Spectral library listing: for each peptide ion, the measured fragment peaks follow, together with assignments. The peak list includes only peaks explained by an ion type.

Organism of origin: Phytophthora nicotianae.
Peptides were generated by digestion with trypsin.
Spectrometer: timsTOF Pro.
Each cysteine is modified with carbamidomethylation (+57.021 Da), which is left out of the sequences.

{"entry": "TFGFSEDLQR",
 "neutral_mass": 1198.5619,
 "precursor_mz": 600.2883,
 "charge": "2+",
 "peak_mz": [221.127, 249.124, 306.146, 416.261, 447.721, 453.213, 531.285, 549.769, 660.331, 747.365, 894.435, 934.429, 951.457],
 "I": [3, 3, 2, 2, 4, 2, 2, 3, 9, 39, 12, 4, 100],
 "ann": ["a2+", "b2+", "b3+", "y3+", "y7++", "b4+", "y4+", "y9++", "y5+", "y6+", "y7+", "y8-NH3+", "y8+"]}
Certainty: 99%

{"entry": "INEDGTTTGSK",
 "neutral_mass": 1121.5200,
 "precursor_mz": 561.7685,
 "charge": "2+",
 "peak_mz": [291.166, 357.184, 392.209, 455.181, 472.198, 493.266, 553.255, 594.309, 651.334, 766.363, 877.391, 895.403, 992.428, 1009.447],
 "I": [8, 5, 4, 6, 5, 6, 26, 27, 100, 61, 8, 65, 68, 25],
 "ann": ["y3+", "b3+", "y4+", "b4-NH3+", "b4+", "y5+", "precursor-NH3++", "y6+", "y7+", "y8+", "y9-H2O+", "y9+", "y10-NH3+", "y10+"]}
Certainty: 99%

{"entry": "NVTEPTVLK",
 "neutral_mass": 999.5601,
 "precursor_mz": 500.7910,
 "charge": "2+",
 "peak_mz": [260.194, 460.313, 491.785, 557.370, 668.398, 686.408, 787.456],
 "I": [2, 2, 1, 24, 2, 13, 100],
 "ann": ["y2+", "y4+", "precursor-H2O++", "y5+", "y6-H2O+", "y6+", "y7+"]}
Certainty: 95%